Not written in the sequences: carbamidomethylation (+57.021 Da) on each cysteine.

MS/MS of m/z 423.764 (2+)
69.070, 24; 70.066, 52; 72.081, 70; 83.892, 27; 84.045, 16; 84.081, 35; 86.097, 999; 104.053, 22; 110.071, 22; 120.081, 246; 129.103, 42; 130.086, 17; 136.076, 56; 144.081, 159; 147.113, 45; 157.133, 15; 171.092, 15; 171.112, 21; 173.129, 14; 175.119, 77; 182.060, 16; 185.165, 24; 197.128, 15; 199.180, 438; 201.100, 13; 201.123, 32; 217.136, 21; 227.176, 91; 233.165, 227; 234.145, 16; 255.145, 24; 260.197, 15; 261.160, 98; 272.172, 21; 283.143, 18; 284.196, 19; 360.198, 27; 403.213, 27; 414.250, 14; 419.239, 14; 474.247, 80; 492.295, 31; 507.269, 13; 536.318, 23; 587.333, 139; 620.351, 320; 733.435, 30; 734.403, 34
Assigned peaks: {"y(1)": 175.119, "y(4)": 492.295, "y(6)": 620.351, "y(7)": 733.435, "b(2)": 227.176, "b(3)": 284.196, "a(2)": 199.180, "internal IG": 171.112, "immonium L/I": 86.097, "immonium F": 120.081}
First choice: IIGAFGLR (0.80); LLGYKPR (0.10); ILIFNAR (0.05)
The fragments do not clearly separate these candidates.

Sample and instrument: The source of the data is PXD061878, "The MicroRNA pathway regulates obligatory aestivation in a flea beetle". This sample is of Psylliodes chrysocephalus origin. Experimental condition: material: whole body, adult females (pool of 4). The proteins had been digested by trypsin. The instrument was Q Exactive, and the fragmentation method was HCD.